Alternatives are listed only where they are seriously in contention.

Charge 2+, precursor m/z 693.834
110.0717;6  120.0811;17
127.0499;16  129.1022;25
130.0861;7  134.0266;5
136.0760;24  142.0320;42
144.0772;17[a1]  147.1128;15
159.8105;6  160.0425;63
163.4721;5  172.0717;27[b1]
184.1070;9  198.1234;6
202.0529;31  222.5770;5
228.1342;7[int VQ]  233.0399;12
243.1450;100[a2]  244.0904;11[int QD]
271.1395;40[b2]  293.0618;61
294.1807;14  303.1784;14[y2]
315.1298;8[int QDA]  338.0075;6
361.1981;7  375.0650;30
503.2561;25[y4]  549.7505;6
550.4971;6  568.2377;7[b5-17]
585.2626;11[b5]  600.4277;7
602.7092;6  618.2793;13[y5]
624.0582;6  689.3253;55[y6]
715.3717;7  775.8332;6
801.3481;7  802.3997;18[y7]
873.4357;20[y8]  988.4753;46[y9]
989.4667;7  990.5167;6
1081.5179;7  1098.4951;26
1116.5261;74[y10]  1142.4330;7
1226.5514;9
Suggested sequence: (cam)-NVQDAIADAEQR
Estimated confidence: moderate, 80%
Precursor neutral mass: 1385.653 Da

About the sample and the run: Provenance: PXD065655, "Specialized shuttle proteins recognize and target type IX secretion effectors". The biological source of the sample is Flavobacterium johnsoniae. Sample details: strain: CJ1827 (streptomycin-resistant derivative of ATCC 17061); material: cell lysate; medium: Casitone Yeast Extract (CYE); extract: anti-GFP co-immunoprecipitation after DSSO cross-linking. Proteolysis was carried out with trypsin. Acquisition was done on Q Exactive Plus. The peak lists were processed by MaxQuant, which moves fragments of known charge to their 1+ m/z.